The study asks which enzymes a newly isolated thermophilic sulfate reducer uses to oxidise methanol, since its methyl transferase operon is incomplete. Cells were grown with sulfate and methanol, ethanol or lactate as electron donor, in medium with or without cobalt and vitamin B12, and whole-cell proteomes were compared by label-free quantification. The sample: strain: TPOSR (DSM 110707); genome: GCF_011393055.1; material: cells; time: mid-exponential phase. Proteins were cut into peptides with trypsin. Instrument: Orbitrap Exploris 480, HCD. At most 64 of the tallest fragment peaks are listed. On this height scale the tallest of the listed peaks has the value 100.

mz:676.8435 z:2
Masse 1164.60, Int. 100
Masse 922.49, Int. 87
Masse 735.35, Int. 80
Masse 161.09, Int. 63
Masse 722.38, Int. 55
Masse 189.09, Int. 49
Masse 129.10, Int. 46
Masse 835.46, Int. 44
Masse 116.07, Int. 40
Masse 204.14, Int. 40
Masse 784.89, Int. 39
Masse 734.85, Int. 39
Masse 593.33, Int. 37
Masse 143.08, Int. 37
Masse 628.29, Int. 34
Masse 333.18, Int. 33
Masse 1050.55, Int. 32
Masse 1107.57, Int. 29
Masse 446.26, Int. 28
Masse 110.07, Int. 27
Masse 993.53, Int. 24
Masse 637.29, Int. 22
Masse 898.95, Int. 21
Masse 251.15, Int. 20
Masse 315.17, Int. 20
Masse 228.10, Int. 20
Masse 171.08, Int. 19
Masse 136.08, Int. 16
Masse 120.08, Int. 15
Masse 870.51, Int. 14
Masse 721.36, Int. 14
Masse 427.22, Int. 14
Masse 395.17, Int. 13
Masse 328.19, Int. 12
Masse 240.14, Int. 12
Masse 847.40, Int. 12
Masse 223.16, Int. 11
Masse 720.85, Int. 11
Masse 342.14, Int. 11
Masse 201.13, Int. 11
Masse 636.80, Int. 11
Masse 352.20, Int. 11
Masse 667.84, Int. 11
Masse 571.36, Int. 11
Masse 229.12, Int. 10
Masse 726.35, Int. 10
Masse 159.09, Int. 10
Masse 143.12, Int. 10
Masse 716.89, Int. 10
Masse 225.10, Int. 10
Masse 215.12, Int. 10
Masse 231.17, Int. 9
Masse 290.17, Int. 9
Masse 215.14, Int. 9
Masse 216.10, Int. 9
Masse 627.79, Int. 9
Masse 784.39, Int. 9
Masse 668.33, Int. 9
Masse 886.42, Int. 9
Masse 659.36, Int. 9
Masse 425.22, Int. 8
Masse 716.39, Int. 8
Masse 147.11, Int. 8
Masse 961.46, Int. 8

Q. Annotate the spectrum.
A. 147.11 y1 | 204.14 y2 | 333.18 y3 | 446.26 y4 | 593.33 y5 | 722.38 y6 | 835.46 y7 | 922.49 y8 | 993.53 y9 | 1050.55 y10 | 1107.57 y11 | 1164.60 y12 | 189.09 b2 | 129.10 y1-H2O | 315.17 y3-H2O | 171.08 b2-H2O | 228.10 b3-H2O | 342.14 b5-H2O | 161.09 a2 | 667.84 p-H2O^2 | 668.33 p-NH3^2 | 201.13 int SL | 216.10 int TGG | 120.08 imm(F)

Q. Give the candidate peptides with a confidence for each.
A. STGGGASLEFLEGK
Probability correct: 0.99
Not ruled out: n/a

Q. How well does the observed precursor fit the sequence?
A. Using the theoretical m/z of 676.8383, one obtains an error of +7.7 ppm.